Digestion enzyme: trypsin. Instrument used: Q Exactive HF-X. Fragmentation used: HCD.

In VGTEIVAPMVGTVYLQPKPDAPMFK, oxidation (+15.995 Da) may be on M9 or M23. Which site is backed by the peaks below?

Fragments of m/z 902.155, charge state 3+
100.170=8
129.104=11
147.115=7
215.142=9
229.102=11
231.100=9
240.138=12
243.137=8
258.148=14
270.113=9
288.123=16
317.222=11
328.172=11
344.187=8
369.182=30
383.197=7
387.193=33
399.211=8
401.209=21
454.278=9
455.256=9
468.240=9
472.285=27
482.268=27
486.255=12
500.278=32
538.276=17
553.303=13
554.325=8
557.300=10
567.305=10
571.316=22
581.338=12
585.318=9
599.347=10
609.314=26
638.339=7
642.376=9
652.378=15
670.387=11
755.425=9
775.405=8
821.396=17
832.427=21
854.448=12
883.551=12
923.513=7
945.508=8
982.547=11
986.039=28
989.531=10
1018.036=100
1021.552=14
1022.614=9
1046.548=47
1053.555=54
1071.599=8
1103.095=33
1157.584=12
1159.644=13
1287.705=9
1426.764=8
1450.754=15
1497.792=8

For y5 at 609.314, y7 at 821.396 and y9 at 1046.548, M23 gives a match and placement on M9 gives none. The modification lies on M23, hence VGTEIVAPMVGTVYLQPKPDAPM[Oxidation]FK.

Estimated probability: 99%
Fragment matches:
y1: 147.115
y4: 538.276
y5: 609.314
y7: 821.396
y9: 1046.548
y11: 1287.705
y12: 1450.754
y15 2+: 854.448
y18 2+: 1018.036
y19 2+: 1053.555
y20 2+: 1103.095
y21 2+: 1159.644
b3: 258.148
b4: 387.193
b5: 500.278
b6: 599.347
b7: 670.387
y10-NH3: 1157.584
y18-CH4SO 2+: 986.039
y19-CH4SO 2+: 1021.552
b3-H2O: 240.138
b4-H2O: 369.182
b5-H2O: 482.268
b6-H2O: 581.338
b7-H2O: 652.378
b19-NH3 2+: 982.547
a2: 129.104
a5: 472.285
internal EI-CO: 215.142
internal PM: 229.102
internal TE: 231.100
internal EI: 243.137
internal GTE-H2O: 270.113
internal GTE: 288.123
internal PMV: 328.172
internal TEI: 344.187
internal VAPM: 399.211
internal GTEI: 401.209
internal PMVGTV: 585.318